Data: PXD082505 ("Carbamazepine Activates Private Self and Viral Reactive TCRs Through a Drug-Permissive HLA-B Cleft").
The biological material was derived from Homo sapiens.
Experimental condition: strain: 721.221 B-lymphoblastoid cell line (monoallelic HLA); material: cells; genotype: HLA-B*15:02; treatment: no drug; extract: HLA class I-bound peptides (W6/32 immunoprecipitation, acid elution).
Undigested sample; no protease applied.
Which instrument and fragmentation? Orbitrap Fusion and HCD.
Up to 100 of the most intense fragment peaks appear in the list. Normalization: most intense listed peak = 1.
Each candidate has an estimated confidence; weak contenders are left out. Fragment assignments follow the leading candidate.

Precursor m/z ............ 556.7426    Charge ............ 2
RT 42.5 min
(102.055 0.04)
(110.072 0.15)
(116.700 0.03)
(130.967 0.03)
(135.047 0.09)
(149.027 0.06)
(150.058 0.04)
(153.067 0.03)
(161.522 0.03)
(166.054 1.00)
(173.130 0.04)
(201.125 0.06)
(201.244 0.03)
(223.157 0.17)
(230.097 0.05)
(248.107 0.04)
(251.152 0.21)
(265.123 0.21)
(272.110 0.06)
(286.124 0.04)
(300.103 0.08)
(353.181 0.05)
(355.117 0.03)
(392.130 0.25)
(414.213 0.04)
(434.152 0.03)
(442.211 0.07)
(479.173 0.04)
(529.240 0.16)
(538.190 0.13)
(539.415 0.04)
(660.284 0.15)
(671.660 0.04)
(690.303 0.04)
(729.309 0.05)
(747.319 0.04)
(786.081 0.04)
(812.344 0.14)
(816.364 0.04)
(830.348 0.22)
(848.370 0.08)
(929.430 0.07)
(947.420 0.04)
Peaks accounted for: y1 = 166.05, y2 = 265.12, b2 = 251.15, b3 = 414.21, b4 = 529.24, b5 = 660.28, b6 = 747.32, b7 = 848.37, b8 = 947.42, y1-CH4SO = 102.06, y2-CH4SO = 201.13, b6-H2O = 729.31, b7-H2O = 830.35, b8-H2O = 929.43, a2 = 223.16, Imm-H = 110.07
Proposed peptide: HIYDMSTVM[Oxidation] [0.99]
PTMs: oxidation on M9; Chemical formula: C47H73N11O16S2; Matched intensity: 63%; Backbone bonds with an ion: 7 of 8; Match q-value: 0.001; Source protein: Splicing factor 3B subunit 2 (SF3B2, Q13435); Location: 804-812; Organism: Homo sapiens; Measured neutral mass: 1111.471 Da; Stretches of unproven order: H1-I2